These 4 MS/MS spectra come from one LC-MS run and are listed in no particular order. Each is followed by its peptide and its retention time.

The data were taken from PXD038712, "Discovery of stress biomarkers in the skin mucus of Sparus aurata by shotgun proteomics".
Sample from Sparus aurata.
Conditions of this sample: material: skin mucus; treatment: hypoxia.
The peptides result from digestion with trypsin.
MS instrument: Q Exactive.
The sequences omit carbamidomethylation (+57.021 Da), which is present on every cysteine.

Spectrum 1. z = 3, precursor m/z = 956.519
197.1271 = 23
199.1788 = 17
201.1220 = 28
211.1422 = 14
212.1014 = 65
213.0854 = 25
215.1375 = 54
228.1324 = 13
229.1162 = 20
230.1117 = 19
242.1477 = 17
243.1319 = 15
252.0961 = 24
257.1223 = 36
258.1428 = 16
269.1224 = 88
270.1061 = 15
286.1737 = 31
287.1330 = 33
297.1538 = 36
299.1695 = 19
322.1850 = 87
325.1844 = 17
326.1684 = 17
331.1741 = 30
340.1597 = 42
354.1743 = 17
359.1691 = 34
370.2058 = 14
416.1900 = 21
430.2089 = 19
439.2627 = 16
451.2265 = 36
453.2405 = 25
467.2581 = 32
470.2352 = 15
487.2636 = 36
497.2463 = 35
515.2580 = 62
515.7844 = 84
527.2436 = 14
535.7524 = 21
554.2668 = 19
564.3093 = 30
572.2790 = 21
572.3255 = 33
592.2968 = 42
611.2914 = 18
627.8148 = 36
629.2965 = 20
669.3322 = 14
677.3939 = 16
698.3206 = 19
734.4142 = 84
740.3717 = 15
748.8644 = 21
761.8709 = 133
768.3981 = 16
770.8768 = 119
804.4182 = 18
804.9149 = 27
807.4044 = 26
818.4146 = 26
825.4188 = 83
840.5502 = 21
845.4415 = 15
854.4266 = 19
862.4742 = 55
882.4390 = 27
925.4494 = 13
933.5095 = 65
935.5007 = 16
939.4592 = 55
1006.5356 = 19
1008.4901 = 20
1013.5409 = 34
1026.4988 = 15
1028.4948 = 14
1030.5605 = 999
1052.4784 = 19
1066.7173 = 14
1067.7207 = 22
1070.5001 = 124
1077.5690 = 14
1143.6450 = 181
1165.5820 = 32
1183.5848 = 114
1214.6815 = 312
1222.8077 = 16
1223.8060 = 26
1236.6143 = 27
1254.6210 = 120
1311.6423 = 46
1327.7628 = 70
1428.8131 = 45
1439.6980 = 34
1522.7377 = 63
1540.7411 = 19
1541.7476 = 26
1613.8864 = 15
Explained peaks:
mz,ion
322.1850,y2
451.2265,y3
564.3093,y4
677.3939,y5
734.4142,y6
862.4742,y7
933.5095,y8
467.2581,y8(2+)
1030.5605,y9
515.7844,y9(2+)
1143.6450,y10
572.3255,y10(2+)
1214.6815,y11
1327.7628,y12
1428.8131,y13
1613.8864,y15
212.1014,b3
359.1691,b4
416.1900,b5
515.2580,b6
572.2790,b7
629.2965,b8
825.4188,b10
882.4390,b11
939.4592,b12
1070.5001,b13
1183.5848,b14
1254.6210,b15
1311.6423,b16
1439.6980,b17
1540.7411,b18
845.4415,y7-NH3
1013.5409,y9-NH3
497.2463,b6-H2O
554.2668,b7-H2O
611.2914,b8-H2O
807.4044,b10-H2O
1165.5820,b14-H2O
1236.6143,b15-H2O
1522.7377,b18-H2O
331.1741,a4
487.2636,a6
197.1271,int PV
211.1422,int LP
215.1375,int TI
230.1117,int QT
242.1477,int LAG
243.1319,int IE
257.1223,int AGQ
269.1224,int GQT-H2O
286.1737,int TIA
287.1330,int GQT
297.1538,int PAQ
299.1695,int QGL
354.1743,int PAQG
370.2058,int LAGQ
1541.7476,b18+i
Candidate: GPGFGVGGPVGGMLAGQTIALPAQGLIEFR
How sure: 90%
Alternative assignments: n/a
Elution time: 149.3 minutes

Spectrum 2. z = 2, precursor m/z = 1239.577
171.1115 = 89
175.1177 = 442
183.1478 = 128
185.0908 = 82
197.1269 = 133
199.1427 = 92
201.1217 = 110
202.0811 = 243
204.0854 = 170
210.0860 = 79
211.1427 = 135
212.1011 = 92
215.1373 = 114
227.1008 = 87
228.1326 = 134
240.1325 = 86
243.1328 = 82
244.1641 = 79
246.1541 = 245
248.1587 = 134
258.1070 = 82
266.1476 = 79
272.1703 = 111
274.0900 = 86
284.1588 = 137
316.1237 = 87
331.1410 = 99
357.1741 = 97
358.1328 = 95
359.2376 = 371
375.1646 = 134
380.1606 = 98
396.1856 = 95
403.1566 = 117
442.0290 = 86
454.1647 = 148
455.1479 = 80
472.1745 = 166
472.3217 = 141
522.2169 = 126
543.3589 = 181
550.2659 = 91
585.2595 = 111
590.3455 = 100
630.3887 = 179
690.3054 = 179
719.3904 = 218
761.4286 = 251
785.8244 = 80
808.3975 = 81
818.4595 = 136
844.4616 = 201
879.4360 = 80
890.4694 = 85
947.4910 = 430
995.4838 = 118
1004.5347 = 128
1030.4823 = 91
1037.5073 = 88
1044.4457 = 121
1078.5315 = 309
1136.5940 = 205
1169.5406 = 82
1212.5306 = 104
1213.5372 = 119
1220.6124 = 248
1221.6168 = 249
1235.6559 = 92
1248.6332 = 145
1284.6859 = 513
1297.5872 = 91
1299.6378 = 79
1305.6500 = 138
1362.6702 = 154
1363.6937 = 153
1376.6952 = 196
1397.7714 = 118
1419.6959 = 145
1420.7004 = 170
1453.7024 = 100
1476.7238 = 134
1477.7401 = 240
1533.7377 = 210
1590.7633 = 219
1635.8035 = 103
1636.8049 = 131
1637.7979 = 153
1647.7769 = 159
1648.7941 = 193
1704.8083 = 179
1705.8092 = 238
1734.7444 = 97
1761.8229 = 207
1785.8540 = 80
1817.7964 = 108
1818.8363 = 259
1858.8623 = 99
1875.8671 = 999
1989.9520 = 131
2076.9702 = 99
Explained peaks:
mz,ion
175.1177,y1
246.1541,y2
359.2376,y3
472.3217,y4
543.3589,y5
630.3887,y6
761.4286,y7
890.4694,y8
947.4910,y9
1078.5315,y10
1248.6332,y12
1305.6500,y13
1362.6702,y14
1419.6959,y15
1476.7238,y16
1533.7377,y17
1590.7633,y18
1647.7769,y19
1704.8083,y20
1761.8229,y21
1818.8363,y22
1875.8671,y23
202.0811,b2
316.1237,b3
403.1566,b4
472.1745,b5-H2O
585.2595,b6-H2O
171.1115,int IG
201.1217,int SI
228.1326,int IGG
1420.7004,y15+i
1648.7941,y19+i
1705.8092,y20+i
Candidate: NSNSSIGGGGGGGGGGGGLMGEMSAILAR
How sure: 99%
Alternative assignments: n/a
Elution time: 146.2 minutes

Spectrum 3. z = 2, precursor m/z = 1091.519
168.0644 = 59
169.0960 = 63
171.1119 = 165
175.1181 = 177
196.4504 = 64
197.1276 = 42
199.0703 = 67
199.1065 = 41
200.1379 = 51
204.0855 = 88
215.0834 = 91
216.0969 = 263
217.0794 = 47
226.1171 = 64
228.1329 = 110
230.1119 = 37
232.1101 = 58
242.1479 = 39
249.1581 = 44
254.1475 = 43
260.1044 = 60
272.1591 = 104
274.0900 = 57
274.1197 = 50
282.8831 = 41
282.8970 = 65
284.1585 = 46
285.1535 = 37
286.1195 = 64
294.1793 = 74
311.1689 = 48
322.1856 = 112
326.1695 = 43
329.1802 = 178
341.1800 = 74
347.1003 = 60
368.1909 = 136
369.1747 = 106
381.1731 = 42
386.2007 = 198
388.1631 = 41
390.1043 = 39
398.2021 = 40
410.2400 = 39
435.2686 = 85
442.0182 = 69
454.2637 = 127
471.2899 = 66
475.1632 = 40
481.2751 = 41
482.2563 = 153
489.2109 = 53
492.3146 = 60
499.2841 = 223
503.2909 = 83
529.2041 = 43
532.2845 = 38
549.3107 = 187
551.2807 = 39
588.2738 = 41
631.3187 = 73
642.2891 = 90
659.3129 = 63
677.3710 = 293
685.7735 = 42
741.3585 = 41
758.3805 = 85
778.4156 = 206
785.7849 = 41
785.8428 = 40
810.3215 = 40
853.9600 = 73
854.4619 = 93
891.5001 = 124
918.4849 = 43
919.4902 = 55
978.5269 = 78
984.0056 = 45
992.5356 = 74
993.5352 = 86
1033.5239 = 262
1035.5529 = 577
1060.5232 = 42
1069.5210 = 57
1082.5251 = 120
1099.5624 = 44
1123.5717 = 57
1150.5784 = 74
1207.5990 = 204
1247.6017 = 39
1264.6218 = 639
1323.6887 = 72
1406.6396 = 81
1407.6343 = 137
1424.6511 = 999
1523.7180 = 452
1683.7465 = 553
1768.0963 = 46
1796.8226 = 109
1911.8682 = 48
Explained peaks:
mz,ion
175.1181,y1
322.1856,y2
435.2686,y3
549.3107,y4
677.3710,y6
778.4156,y7
891.5001,y8
978.5269,y9
1035.5529,y10
1150.5784,y11
1207.5990,y12
1264.6218,y13
1424.6511,y14
1523.7180,y15
1683.7465,y16
1796.8226,y17
171.1119,b2
272.1591,b3
386.2007,b4
499.2841,b5
659.3129,b6
758.3805,b7
532.2845,y4-NH3
1247.6017,y13-NH3
1406.6396,y14-H2O
1407.6343,y14-NH3
254.1475,b3-H2O
368.1909,b4-H2O
369.1747,b4-NH3
481.2751,b5-H2O
482.2563,b5-NH3
642.2891,b6-NH3
741.3585,b7-NH3
471.2899,a5
631.3187,a6
200.1379,int NL-CO
216.0969,int TN
228.1329,int NL
230.1119,int TGA
232.1101,int CV-CO
260.1044,int CV
274.1197,int LC
311.1689,int ITN-H2O
329.1802,int ITN
388.1631,int NLC
390.1043,int CGGD
489.2109,int TNLC
Candidate: GITNLCVCGGDGSLTGANLFR
How sure: 99%
Alternative assignments: n/a
Elution time: 131.5 minutes

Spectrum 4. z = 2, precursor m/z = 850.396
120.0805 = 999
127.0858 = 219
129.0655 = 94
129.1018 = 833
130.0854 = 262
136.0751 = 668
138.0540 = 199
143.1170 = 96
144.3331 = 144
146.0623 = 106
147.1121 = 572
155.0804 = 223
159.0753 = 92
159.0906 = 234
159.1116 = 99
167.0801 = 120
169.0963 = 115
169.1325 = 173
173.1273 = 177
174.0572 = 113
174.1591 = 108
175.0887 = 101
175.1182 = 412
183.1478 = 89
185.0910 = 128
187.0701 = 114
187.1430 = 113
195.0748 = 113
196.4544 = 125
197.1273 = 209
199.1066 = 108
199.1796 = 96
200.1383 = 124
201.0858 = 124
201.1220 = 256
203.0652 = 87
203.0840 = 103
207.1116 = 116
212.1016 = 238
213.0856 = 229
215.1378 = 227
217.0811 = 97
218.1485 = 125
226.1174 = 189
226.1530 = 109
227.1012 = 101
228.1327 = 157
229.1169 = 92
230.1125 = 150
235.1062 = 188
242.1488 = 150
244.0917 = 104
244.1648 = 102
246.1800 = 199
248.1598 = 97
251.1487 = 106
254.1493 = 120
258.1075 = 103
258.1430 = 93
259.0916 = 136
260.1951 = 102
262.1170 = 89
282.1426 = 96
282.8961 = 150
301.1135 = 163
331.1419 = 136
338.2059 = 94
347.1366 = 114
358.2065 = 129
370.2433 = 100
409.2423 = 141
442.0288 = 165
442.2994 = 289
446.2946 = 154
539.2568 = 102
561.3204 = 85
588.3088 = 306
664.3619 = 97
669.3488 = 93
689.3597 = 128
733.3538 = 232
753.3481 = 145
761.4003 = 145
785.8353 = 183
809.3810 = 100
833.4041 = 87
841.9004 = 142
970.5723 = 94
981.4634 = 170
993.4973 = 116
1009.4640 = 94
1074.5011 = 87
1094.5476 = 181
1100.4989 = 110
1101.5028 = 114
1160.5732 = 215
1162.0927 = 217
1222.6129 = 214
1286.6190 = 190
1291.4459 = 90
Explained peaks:
mz,ion
147.1121,y1
588.3088,y5
689.3597,y6
981.4634,y8
1094.5476,y9
1222.6129,y10
203.0840,b2
331.1419,b3
129.1018,y1-H2O
130.0854,y1-NH3
175.0887,a2
136.0751,immonium Y
159.0906,immonium W
Candidate: AMQM[Oxidation]QLYETPTGWK
How sure: 98%
Alternative assignments: n/a
Elution time: 103.6 minutes